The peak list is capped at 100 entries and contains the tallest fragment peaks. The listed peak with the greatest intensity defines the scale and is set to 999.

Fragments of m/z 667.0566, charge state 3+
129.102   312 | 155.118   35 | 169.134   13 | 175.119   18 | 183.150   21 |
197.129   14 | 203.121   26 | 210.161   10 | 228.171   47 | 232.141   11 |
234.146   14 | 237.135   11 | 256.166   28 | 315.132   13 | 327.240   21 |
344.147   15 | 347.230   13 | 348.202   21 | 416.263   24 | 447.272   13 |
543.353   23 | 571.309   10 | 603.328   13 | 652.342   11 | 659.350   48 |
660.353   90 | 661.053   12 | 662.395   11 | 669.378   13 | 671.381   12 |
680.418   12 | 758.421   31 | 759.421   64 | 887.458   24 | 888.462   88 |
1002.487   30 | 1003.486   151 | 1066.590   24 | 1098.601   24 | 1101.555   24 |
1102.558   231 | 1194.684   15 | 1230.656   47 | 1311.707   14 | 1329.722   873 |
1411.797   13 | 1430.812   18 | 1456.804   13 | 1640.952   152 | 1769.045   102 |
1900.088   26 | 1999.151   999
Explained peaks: 234.15 y2, 347.23 y3, 543.35 y5, 680.42 y6, 1066.59 y10, 1194.68 y11, 1430.81 y13, 1640.95 y15, 1769.05 y16, 1900.09 y17, 1456.80 b13, 129.10 y1-H2O, 662.40 y6-H2O, 203.12 a2, 661.05 parent-H2O^3+, 1999.15 parent
Assignment: VMKPLHVKGTIDHPVLSK (very likely)
Calculated mass: 1998.1448 Da
Mass error: +1.6 ppm
Intensity explained: 45%
Bond coverage: 10 of 17
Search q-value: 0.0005
Precursor neutral mass: 1998.148 Da
Residues the ladder does not order: P4-L5, H6-V7, G9-D12, P14-V15, S17-K18

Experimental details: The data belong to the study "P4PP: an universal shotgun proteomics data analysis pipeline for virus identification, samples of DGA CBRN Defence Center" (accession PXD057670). Culture supernatant lysed in LDS buffer with beta-mercaptoethanol, heated, sonicated, bead-disrupted; proteins bound to Sera-Mag beads (SP3), ethanol-washed, on-bead trypsin digestion 15 min at 50°C; LC-MS/MS on Q Exactive. The sample: strain: Vero; material: cell culture supernatant; extract: SP3 bead-based trypsin digest. The enzyme used for digestion was trypsin. Spectra from Q Exactive.